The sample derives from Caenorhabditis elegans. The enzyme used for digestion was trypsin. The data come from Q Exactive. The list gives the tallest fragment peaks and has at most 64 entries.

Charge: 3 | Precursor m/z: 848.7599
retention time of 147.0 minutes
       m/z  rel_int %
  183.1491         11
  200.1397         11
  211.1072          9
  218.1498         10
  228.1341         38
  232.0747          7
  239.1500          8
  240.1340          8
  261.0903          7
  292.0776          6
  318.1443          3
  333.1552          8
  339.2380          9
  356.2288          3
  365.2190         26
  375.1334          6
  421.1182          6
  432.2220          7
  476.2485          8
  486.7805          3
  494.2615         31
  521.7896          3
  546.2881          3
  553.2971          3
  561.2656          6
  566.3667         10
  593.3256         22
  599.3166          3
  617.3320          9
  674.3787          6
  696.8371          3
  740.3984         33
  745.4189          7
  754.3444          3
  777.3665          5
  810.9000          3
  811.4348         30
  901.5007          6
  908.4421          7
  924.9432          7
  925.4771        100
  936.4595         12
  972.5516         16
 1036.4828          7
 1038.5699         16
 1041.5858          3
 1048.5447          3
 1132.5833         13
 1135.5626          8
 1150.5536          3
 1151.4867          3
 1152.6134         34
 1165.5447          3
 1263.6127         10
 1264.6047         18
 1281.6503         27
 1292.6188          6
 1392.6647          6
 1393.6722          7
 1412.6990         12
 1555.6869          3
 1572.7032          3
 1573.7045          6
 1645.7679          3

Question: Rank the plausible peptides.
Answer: VQKPISTFAC[+57.0215]MENINAFVEFAK - 99%

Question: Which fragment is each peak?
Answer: [(200.1397, "a2"), (211.1072, "b2-NH3"), (218.1498, "y2"), (228.1341, "b2"), (232.0747, "int(AC[+57.0215])"), (261.0903, "int(ME)"), (292.0776, "int(C[+57.0215]M)"), (333.1552, "int(NAF)"), (339.2380, "int(KPI)"), (356.2288, "b3"), (365.2190, "y3"), (375.1334, "int(MEN)"), (421.1182, "int(C[+57.0215]ME)"), (432.2220, "int(NAFV)"), (476.2485, "y4-H2O"), (486.7805, "b9++"), (494.2615, "y4"), (566.3667, "b5"), (593.3256, "y5"), (617.3320, "int(PISTFA)"), (696.8371, "b12++"), (740.3984, "y6"), (811.4348, "y7"), (925.4771, "y8"), (972.5516, "b9"), (1038.5699, "y9"), (1132.5833, "b10"), (1150.5536, "y20-NH3++"), (1152.6134, "y10"), (1263.6127, "b11"), (1281.6503, "y11"), (1392.6647, "b12"), (1393.6722, "b12 isotope"), (1412.6990, "y12"), (1555.6869, "y13-NH3")]

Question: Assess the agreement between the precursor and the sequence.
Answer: The theoretical value, m/z 848.7590, yields a relative error of +1.0 ppm.

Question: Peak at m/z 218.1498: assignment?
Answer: For m/z 218.1498, the assignment is y2: the last 2 residues (AK), charge 1+.

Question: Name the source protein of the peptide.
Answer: Calponin-homology (CH) domain-containing protein (cpn-3, O01542), residues 76 to 97.